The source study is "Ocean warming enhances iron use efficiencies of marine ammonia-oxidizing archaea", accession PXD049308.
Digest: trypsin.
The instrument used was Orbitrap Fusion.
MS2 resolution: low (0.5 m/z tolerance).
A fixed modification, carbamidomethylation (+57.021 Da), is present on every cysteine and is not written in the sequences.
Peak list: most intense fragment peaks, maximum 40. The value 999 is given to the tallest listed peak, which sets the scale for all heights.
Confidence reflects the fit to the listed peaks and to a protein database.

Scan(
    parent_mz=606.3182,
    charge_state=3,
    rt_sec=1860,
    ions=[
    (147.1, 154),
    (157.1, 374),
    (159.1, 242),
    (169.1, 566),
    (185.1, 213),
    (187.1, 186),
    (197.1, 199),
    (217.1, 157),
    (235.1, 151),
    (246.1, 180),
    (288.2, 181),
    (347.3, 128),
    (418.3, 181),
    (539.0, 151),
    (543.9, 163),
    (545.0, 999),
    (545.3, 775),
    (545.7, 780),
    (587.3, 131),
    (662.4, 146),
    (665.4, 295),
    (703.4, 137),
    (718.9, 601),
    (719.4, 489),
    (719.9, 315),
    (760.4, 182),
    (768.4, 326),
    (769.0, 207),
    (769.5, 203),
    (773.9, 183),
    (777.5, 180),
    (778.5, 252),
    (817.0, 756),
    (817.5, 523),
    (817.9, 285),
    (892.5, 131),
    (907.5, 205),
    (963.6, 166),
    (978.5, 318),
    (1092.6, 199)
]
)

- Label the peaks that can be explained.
  147.1 y1, 157.1 a2, 185.1 b2, 347.3 y3, 418.3 y4, 545.0 y15^3, 662.4 y6, 718.9 y13^2, 760.4 y7-NH3, 768.4 y14^2, 777.5 y7, 817.0 y15^2, 892.5 y8, 907.5 b9-H2O, 963.6 y9, 1092.6 y10

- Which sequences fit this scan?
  {"LAPVTDKEADDMIASIK": "99%"}

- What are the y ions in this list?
  y1, y3, y4, y6, y7, y8, y9, y10, y13, y14 and y15.

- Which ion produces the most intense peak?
  m/z 545.0 is labelled y15^3, which refers to the last 15 residues (PVTDKEADDMIASIK), charge 3+.

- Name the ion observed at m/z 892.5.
  Peak at m/z 892.5, assigned y8: the last 8 residues (DDMIASIK), charge 1+.

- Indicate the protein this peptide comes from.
  4-hydroxybutyrate--CoA ligase [ADP-forming] (Nmar_0206, A9A1Y1), residues 620 to 636.